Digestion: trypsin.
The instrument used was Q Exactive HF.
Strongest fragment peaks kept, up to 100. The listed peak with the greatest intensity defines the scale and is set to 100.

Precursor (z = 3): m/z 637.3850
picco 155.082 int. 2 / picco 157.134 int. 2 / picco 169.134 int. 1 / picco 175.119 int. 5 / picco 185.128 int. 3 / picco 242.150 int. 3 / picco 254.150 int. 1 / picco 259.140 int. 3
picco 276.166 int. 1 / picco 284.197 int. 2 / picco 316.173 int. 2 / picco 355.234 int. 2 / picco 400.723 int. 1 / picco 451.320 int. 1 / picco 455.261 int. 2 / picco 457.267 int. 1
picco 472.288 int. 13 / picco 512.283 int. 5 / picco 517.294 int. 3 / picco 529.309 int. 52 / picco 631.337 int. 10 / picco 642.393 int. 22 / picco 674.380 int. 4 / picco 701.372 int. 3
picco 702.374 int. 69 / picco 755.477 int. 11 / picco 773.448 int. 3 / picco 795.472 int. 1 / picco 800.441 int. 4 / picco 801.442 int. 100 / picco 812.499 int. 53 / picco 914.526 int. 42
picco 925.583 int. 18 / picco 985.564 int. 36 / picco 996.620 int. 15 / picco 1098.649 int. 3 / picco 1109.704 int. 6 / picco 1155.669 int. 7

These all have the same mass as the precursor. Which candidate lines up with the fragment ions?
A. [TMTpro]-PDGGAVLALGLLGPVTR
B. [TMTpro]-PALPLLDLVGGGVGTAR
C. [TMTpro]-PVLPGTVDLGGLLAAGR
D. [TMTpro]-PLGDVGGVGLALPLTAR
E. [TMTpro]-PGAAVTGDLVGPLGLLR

A = [TMTpro]-PDGGAVLALGLLGPVTR.

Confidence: 0.99
Peak annotations:
y1+ 175.119
y2+ 276.166
y4+ 472.288
y5+ 529.309
y6+ 642.393
y7+ 755.477
y8+ 812.499
y9+ 925.583
y10+ 996.620
y11+ 1109.704
b2+ 517.294
b4+ 631.337
b5+ 702.374
b6+ 801.442
b7+ 914.526
b8+ 985.564
b9+ 1098.649
b10+ 1155.669
y2-NH3+ 259.140
y4-NH3+ 455.261
y5-NH3+ 512.283
y8-NH3+ 795.472
a5+ 674.380
a6+ 773.448
GP internal 155.082
LA-CO internal 157.134
LA internal 185.128
ALG internal 242.150
GPV internal 254.150
AVL internal 284.197
AVLA internal 355.234